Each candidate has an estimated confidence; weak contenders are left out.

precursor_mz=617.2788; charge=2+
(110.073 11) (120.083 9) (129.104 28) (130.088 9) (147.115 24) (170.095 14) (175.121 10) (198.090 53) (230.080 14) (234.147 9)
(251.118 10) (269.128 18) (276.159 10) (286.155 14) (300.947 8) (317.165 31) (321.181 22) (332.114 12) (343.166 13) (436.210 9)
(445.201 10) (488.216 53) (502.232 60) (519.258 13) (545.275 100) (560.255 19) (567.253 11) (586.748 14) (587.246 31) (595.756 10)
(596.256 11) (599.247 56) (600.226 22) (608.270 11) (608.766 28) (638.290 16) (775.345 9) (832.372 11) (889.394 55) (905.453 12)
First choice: [+26.0157]-NGFGGHAMDSSK
Estimated probability: 70%
Alternatives: none close
Observed mass: 1232.543 Da
Assigned peaks:
ion	m/z
imm. H	110.073
imm. F	120.083
y1-H2O	129.104
y1-NH3	130.088
y1	147.115
a2	170.095
b2	198.090
y2	234.147
a3	317.165
y3	321.181
y4	436.210
y9++	445.201
y5	567.253
p-H2O++	608.270
p-NH3++	608.766
y6	638.290
y7	775.345
y8	832.372
y9	889.394

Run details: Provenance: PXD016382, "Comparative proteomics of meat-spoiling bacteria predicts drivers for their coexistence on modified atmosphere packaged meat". Conditions of this sample: material: bacterial cells; medium: meat simulation medium; time: exponential growth phase. The sample was digested using trypsin. Instrument: Q Exactive HF-X, HCD.